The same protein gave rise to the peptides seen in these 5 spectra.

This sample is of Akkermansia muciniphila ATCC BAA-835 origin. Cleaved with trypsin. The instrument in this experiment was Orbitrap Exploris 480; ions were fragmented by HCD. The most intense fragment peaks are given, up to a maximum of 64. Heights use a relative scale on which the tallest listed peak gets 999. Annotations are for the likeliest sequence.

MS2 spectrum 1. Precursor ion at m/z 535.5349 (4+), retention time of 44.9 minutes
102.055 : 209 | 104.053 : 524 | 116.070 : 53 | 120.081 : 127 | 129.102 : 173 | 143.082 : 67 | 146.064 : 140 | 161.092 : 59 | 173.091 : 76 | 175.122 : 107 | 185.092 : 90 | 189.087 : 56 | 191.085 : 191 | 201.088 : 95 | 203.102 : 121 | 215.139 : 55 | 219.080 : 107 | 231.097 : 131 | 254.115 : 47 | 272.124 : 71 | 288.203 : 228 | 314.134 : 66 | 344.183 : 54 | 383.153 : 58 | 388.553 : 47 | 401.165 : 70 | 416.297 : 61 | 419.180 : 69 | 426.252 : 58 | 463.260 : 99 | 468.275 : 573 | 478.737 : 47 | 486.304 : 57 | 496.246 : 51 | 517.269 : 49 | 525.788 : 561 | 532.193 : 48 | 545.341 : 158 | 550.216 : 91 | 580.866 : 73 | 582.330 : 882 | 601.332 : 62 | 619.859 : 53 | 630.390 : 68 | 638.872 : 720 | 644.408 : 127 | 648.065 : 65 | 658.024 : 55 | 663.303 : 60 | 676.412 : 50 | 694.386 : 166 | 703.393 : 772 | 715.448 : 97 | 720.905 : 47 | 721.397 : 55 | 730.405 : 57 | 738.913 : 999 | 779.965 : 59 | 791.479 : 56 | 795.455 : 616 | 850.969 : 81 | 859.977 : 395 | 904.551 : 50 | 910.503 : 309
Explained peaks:
- 738.913: y(12) 2+
- 582.330: y(9) 2+
- 703.393: y(11) 2+
- 638.872: y(10) 2+
- 795.455: y(13) 2+
- 468.275: y(7) 2+
- 525.788: y(8) 2+
- 104.053: immonium M
- 859.977: y(14) 2+
- 910.503: y(15) 2+
- 288.203: y(2)
- 102.055: immonium E
- 191.085: a(2)
- 694.386: y(11)-H2O 2+
- 231.097: internal TE
- 120.081: immonium F
- 203.102: internal TT
- 219.080: b(2)
- 175.122: y(1)
- 550.216: b(5)
- 185.092: internal TT-H2O
- 850.969: y(14)-H2O 2+
- 419.180: internal STTE
- 663.303: b(6)
- 161.092: internal ST-CO
- 426.252: y(10) 3+
- 730.405: y(12)-NH3 2+
- 189.087: internal ST
- 344.183: internal TEL
- 388.553: y(9) 3+
Proposed peptides:
* MSTTELAELIDSKFRELR (very strong)
Looks chimeric with: AEKAALEGLVKQLFVELKR, charge 4, m/z 536.32; its peaks: b(2) 201.088, y(3) 416.297, y(4) 545.341, y(5) 644.408, y(6) 791.479

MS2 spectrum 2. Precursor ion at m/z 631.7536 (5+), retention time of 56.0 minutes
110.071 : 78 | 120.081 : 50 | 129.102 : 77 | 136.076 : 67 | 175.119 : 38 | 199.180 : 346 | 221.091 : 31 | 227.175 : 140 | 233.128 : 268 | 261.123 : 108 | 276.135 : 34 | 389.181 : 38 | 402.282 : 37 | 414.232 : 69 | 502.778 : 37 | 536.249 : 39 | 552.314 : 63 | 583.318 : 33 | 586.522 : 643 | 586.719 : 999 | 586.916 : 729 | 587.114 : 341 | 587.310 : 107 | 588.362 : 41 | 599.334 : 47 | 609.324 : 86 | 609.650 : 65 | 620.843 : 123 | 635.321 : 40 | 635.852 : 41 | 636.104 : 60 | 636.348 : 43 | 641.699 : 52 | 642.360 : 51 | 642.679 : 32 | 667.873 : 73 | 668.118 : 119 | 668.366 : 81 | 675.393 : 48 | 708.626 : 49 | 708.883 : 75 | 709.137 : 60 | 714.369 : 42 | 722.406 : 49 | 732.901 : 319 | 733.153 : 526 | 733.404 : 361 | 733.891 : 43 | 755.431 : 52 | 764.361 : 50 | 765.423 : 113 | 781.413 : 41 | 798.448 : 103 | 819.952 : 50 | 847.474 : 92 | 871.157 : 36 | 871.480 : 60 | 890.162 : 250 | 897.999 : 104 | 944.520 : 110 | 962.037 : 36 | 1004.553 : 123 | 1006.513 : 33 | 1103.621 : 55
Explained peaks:
- 586.719: y(26) 5+ iso1
- 586.916: y(26) 5+ iso2
- 586.522: y(26) 5+
- 199.180: a(2)
- 587.114: y(26) 5+ iso3
- 890.162: y(24) 3+
- 227.175: b(2)
- 620.843: y(10) 2+
- 1004.553: y(8)
- 765.423: y(20) 3+
- 897.999: y(16) 2+
- 798.448: y(21) 3+
- 847.474: y(22) 3+
- 110.071: immonium H
- 414.232: y(10) 3+
- 136.076: immonium Y
- 552.314: y(9) 2+
- 1103.621: b(10)
- 755.431: y(13) 2+
- 641.699: y(17) 3+
- 819.952: y(14) 2+
- 120.081: immonium F
- 722.406: y(19) 3+
- 675.393: y(5)
- 588.362: y(4)
- 635.321: internal PYGAFV
- 536.249: internal PYGAF
- 389.181: internal PYGA
- 175.119: y(1)
- 502.778: y(8) 2+
- 402.282: y(3)
- 962.037: y(17) 2+
- 276.135: internal GAF
Proposed peptides:
* LLPYGAFVELEKGVEGLVHVSELSWVKR (very strong)

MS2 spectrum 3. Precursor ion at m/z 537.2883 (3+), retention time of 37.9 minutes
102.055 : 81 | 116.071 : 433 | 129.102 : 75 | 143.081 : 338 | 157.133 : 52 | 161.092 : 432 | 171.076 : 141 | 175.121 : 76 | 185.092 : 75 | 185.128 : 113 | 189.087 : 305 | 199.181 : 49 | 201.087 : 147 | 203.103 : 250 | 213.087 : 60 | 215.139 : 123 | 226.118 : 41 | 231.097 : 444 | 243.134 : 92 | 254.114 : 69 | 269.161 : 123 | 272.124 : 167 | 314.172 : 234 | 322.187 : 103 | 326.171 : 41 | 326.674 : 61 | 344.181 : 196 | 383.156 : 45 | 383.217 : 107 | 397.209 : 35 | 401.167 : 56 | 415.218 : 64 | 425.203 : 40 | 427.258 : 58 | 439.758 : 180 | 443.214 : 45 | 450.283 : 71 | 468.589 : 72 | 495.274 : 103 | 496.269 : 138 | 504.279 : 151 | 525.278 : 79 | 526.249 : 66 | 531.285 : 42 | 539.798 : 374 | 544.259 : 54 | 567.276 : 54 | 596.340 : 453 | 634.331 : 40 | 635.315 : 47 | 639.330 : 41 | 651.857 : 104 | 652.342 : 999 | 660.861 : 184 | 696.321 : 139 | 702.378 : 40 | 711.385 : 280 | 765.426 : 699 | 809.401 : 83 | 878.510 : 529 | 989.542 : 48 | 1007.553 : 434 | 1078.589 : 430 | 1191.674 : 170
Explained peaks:
- 652.342: y(5)
- 765.426: y(6)
- 878.510: y(7)
- 596.340: y(10) 2+
- 231.097: internal TE
- 1007.553: y(8)
- 161.092: a(2)
- 1078.589: y(9)
- 539.798: y(9) 2+
- 189.087: b(2)
- 711.385: y(12) 2+
- 203.103: internal TT
- 314.172: internal ELA
- 344.181: internal TEL
- 660.861: y(11) 2+
- 439.758: y(7) 2+
- 1191.674: y(10)
- 272.124: b(3)-H2O
- 504.279: y(8) 2+
- 201.087: internal AE
- 171.076: b(2)-H2O
- 215.139: internal EL-CO
- 269.161: y(4) 2+
- 185.128: internal LA
- 383.217: y(6) 2+
- 651.857: y(11)-H2O 2+
- 495.274: y(8)-H2O 2+
- 322.187: y(2)
- 243.134: internal EL
- 102.055: immonium E
- 175.121: y(1)
- 185.092: internal TT-H2O
- 450.283: y(3)
- 415.218: internal TELA
- 326.674: y(5) 2+
- 213.087: internal TE-H2O
- 427.258: internal LAEL
- 401.167: b(4)-H2O
- 157.133: internal LA-CO
- 989.542: y(8)-H2O
- 635.315: y(5)-NH3
- 443.214: internal ELAE
- 531.285: prec-H2O 3+
- 326.171: internal TEL-H2O
- 702.378: y(12)-H2O 2+
- 634.331: y(5)-H2O
Proposed peptides:
* STTELAELIDSKFR (very strong)

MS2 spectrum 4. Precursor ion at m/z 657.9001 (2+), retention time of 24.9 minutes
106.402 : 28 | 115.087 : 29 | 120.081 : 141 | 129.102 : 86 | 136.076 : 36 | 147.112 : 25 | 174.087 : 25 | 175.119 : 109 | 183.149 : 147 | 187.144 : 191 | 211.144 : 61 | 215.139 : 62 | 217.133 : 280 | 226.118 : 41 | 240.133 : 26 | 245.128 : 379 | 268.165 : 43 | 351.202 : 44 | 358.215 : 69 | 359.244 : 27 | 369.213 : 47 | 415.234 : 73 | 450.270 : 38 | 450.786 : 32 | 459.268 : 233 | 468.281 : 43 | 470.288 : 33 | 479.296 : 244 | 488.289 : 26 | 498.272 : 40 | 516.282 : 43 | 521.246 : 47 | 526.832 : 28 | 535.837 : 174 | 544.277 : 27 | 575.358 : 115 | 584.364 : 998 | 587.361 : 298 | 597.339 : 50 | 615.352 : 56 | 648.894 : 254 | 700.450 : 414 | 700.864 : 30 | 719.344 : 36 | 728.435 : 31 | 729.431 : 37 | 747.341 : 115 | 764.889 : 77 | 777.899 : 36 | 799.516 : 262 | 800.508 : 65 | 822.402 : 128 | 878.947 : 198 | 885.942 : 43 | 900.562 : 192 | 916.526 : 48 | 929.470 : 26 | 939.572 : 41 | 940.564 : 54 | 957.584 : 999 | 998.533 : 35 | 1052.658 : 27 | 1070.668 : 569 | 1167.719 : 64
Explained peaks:
- 957.584: y(9)
- 584.364: y(11) 2+
- 1070.668: y(10)
- 700.450: y(6)
- 245.128: b(2)
- 587.361: y(5)
- 217.133: a(2)
- 799.516: y(7)
- 648.894: prec-H2O 2+
- 479.296: y(9) 2+
- 459.268: y(4)
- 900.562: y(8)
- 535.837: y(10) 2+
- 183.149: internal PI-CO
- 120.081: immonium F
- 575.358: y(11)-H2O 2+
- 175.119: y(1)
- 415.234: b(4)
- 358.215: b(3)
- 1167.719: y(11)
- 211.144: internal PI
- 615.352: b(6)
- 940.564: y(9)-NH3
- 597.339: b(6)-H2O
- 369.213: internal PIGT
- 516.282: b(5)
- 468.281: internal PIGTV
- 268.165: internal PIG
- 939.572: y(9)-H2O
- 498.272: b(5)-H2O
- 470.288: y(9)-H2O 2+
- 450.786: y(8) 2+
- 728.435: b(7)
- 526.832: y(10)-H2O 2+
- 1052.658: y(10)-H2O
- 488.289: a(5)
Proposed peptides:
* FPIGTVIKGQVR (very strong)

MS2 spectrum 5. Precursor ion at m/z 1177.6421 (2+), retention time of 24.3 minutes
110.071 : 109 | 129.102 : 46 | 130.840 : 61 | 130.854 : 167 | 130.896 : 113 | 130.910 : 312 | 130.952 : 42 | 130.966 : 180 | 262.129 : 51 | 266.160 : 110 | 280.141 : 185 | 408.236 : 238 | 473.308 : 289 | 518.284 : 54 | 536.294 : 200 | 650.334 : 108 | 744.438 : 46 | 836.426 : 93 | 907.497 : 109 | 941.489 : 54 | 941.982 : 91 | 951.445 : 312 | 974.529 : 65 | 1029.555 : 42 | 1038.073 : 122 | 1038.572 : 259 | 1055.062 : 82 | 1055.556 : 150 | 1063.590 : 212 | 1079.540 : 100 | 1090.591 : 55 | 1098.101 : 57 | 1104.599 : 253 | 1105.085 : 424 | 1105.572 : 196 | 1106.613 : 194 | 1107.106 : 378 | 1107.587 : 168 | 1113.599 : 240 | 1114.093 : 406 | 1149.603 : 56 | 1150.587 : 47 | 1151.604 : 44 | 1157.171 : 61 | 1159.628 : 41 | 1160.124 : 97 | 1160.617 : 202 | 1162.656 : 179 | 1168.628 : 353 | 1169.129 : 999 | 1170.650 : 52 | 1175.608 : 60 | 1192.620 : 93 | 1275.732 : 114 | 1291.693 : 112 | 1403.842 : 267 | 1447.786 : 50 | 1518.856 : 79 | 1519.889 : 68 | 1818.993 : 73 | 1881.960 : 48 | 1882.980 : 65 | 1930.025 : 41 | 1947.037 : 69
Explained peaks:
- 1169.129: prec-NH3 2+
- 1107.106: y(19) 2+ iso1
- 1168.628: prec-H2O 2+
- 951.445: b(8)
- 473.308: y(5)
- 1403.842: y(13)
- 1038.572: y(18) 2+ iso1
- 1104.599: b(20) 2+
- 408.236: b(4)
- 1063.590: y(10)
- 536.294: b(5)
- 1106.613: y(19) 2+
- 280.141: b(3)
- 1162.656: y(11)
- 1055.556: b(19) 2+ iso1
- 1038.073: y(18) 2+
- 1275.732: y(12)
- 1291.693: b(11)
- 266.160: internal HK
- 907.497: y(8)
- 110.071: immonium H
- 650.334: b(6)
- 1079.540: b(9)
- 836.426: b(7)
- 1192.620: b(10)
- 941.982: b(16) 2+ iso1
- 1055.062: b(19) 2+
- 1518.856: y(14)
- 1818.993: y(16)
- 1947.037: y(17)
- 1175.608: b(10)-NH3
- 1098.101: y(19)-NH3 2+
- 941.489: b(16) 2+
- 518.284: b(5)-H2O
- 262.129: b(3)-H2O
- 1447.786: b(13)
- 1881.960: b(16)
- 744.438: y(7)
- 129.102: y(1)-H2O
- 1029.555: y(18)-NH3 2+
- 1930.025: y(17)-NH3
Proposed peptides:
* AAHKQNWDKIVGVYRDGGLVK (very strong)

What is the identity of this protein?
30S ribosomal protein S1 (Amuc_0247, B2UME1).

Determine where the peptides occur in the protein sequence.
MSTTELAELIDSKFRELR (1-18), STTELAELIDSKFR (2-15), AAHKQNWDKIVGVYRDGGLVK (84-104), LLPYGAFVELEKGVEGLVHVSELSWVKR (281-308), FPIGTVIKGQVR (355-366).

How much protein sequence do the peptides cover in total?
Coverage by residue: 79 of 562 (14%).